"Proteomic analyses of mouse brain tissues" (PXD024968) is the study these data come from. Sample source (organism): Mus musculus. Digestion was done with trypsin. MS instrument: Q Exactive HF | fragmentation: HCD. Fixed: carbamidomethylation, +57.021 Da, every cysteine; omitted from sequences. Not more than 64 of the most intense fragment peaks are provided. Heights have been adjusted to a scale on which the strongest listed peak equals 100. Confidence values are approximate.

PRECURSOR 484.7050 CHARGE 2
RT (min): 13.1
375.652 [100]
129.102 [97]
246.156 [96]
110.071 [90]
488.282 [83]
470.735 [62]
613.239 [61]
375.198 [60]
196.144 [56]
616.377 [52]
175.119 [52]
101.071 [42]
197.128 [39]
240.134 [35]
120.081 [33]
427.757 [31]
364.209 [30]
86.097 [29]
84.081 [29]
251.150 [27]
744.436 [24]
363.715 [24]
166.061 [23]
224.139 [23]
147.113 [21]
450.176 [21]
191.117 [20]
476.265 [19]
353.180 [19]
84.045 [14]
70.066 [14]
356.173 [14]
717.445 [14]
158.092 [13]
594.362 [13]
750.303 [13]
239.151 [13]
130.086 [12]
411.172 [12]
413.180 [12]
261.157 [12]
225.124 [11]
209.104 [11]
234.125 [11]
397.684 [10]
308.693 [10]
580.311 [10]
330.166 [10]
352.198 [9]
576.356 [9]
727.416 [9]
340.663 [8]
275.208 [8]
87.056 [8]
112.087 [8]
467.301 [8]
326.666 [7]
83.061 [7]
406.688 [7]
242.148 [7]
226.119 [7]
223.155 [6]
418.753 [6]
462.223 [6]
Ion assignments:
175.119 y1
450.176 y3
613.239 y4
750.303 y5
375.652 y5++
411.172 y6++
356.173 b3
158.092 y1-NH3
191.117 a2
110.071 imm H
112.087 imm R-NH3
120.081 imm F
Proposed sequence: FAHYCDR (confidence 99%)
Modified residues: only the fixed ones | Chemical formula: C42H57N13O12S | Calculated mass: 967.3970 Da | Mass error: -1.6 ppm | Intensity explained: 26% | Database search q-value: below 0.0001 | Taxon: Mus musculus | Order not shown by the fragments: C5-D6